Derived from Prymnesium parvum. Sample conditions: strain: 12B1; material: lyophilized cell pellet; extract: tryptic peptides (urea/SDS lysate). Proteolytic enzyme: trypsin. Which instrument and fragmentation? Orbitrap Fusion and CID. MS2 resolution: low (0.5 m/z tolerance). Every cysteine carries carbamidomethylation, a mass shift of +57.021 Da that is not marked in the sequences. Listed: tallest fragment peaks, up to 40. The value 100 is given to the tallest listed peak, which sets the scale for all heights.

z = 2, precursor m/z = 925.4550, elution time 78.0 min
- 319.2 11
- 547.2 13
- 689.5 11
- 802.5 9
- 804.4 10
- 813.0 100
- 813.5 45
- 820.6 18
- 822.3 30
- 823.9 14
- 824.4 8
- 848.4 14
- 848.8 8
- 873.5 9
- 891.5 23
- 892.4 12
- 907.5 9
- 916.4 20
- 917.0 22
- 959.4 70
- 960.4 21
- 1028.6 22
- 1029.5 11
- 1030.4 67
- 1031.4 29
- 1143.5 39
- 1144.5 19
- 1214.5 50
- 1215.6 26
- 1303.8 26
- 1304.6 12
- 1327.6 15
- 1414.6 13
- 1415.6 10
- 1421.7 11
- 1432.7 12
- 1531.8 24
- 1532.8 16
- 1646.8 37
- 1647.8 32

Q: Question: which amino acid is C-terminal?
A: Lysine, i.e. K.

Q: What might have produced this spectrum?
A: GPAPLSLALAHCDEVDGK
P(correct): 99%

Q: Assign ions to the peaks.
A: [(319.2, "y3"), (547.2, "y5"), (822.3, "y7"), (959.4, "y8"), (1030.4, "y9"), (1143.5, "y10"), (1214.5, "y11"), (1327.6, "y12"), (1414.6, "y13"), (813.0, "y15++"), (848.4, "y16++"), (820.6, "b9"), (891.5, "b10"), (1028.6, "b11"), (1303.8, "b13"), (1432.7, "b14"), (1531.8, "b15"), (1646.8, "b16"), (823.9, "b16++"), (689.5, "b8-H2O"), (802.5, "b9-H2O"), (873.5, "b10-H2O"), (916.4, "parent-H2O++"), (892.4, "b10 isotope"), (960.4, "y8 isotope"), (1029.5, "b11 isotope"), (1031.4, "y9 isotope"), (1144.5, "y10 isotope"), (1215.6, "y11 isotope"), (1304.6, "b13 isotope"), (1415.6, "y13 isotope"), (1532.8, "b15 isotope"), (1647.8, "b16 isotope")]

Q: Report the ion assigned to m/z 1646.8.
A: Assignment for m/z 1646.8: b16, i.e. the first 16 residues (GPAPLSLALAHCDEVD), charge 1+.

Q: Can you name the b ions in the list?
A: b9, b10, b11, b13, b14, b15 and b16.

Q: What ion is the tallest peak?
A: m/z 813.0 is assigned as y15++, that is, the last 15 residues (PLSLALAHCDEVDGK), charge 2+.

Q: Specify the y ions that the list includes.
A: y3, y5, y7, y8, y9, y10, y11, y12, y13, y15 and y16.